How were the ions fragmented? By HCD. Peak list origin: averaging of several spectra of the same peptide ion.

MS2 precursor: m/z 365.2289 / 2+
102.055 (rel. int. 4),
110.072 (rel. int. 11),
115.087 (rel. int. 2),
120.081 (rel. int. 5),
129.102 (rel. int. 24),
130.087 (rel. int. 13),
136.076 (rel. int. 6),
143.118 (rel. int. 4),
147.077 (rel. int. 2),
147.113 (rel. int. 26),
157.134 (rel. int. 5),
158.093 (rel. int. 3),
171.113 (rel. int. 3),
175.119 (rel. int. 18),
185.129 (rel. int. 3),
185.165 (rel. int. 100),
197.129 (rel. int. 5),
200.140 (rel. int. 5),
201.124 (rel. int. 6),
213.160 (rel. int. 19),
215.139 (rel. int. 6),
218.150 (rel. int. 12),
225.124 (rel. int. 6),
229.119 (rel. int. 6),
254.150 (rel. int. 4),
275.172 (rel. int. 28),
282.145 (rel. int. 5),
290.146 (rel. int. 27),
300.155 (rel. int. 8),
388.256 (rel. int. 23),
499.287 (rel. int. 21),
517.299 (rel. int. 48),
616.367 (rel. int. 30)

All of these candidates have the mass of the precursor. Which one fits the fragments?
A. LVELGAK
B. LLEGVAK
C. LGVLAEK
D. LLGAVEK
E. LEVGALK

LVELGAK (A). Count of matched b and y ions: 7 for A, 3 for B, 3 for C, 2 for D and 3 for E.

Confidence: 99%
Annotation: 185.165 a2, 517.299 y5, 616.367 y6, 275.172 y3, 147.113 y1, 129.102 y1-H2O, 388.256 y4, 499.287 y5-H2O, 213.160 b2, 130.087 y1-NH3, 218.150 y2, 300.155 int ELG, 201.124 y2-NH3, 229.119 int VE, 282.145 int ELG-H2O, 200.140 y2-H2O, 143.118 int LG-CO, 102.055 E immonium, 171.113 int LG